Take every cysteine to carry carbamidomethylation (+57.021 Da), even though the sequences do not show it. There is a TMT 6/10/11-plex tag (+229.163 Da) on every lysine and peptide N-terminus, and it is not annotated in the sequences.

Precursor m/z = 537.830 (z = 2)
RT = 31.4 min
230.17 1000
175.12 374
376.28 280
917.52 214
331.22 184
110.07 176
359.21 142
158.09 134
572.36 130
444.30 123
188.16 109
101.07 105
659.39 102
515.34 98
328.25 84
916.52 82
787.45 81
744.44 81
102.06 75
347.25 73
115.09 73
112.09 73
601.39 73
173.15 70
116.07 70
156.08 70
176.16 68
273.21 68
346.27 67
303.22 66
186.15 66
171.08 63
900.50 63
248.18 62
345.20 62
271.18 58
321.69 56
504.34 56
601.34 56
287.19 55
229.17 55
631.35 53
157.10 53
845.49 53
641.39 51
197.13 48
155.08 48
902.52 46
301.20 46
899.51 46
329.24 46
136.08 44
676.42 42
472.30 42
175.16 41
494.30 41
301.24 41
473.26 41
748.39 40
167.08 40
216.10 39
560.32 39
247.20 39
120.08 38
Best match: TLAGSQIR 0.99
Monoisotopic mass: 1073.6396 Da
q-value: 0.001
Measured neutral mass: 1073.645 Da
Residues the ladder does not order: none
Annotation: 175.12 [y1] | 560.32 [y5] | 631.35 [y6] | 744.44 [y7] | 331.22 [b1] | 444.30 [b2] | 515.34 [b3] | 572.36 [b4] | 659.39 [b5] | 787.45 [b6] | 158.09 [y1-NH3] | 271.18 [y2-NH3] | 641.39 [b5-H2O] | 303.22 [a1] | 216.10 [int. AGS] | 101.07 [imm. Q] | 112.09 [imm. R-NH3] | 230.17 [cleaved tag]

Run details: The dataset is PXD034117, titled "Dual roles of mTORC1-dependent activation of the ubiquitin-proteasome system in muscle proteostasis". The sample comes from Mus musculus. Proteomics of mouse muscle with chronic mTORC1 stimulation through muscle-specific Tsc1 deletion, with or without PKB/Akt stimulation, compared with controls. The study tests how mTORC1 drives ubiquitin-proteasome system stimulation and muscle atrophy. Recorded for this sample: material: skeletal muscle. Proteolysis: trypsin. Which instrument? Q Exactive HF.